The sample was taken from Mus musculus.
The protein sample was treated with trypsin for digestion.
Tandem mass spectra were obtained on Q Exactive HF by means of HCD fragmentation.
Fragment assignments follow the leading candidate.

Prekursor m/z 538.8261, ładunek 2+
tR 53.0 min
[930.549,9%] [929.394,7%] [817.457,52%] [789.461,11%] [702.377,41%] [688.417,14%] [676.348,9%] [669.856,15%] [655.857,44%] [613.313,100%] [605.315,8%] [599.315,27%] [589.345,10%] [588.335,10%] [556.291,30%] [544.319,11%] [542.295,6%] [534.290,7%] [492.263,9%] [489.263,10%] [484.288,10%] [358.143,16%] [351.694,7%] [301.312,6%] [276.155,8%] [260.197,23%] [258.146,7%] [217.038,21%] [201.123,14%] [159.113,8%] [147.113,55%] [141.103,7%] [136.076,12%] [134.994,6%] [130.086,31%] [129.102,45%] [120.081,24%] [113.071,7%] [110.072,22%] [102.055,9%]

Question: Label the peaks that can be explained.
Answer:
147.113 → y1
260.197 → y2
589.345 → b5
688.417 → b6
817.457 → b7
930.549 → b8
129.102 → y1-H2O
130.086 → y1-NH3
789.461 → a7
102.055 → imm E
136.076 → imm Y

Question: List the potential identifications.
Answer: YRGVLVELK
Chance of being right: 98%

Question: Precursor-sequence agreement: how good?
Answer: Calculation gives m/z 538.8268, hence an error of -1.2 ppm.

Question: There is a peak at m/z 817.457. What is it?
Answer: At m/z 817.457: b7, corresponding to the first 7 residues (YRGVLVE), charge 1+.

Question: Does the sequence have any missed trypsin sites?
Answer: 1 (after R2).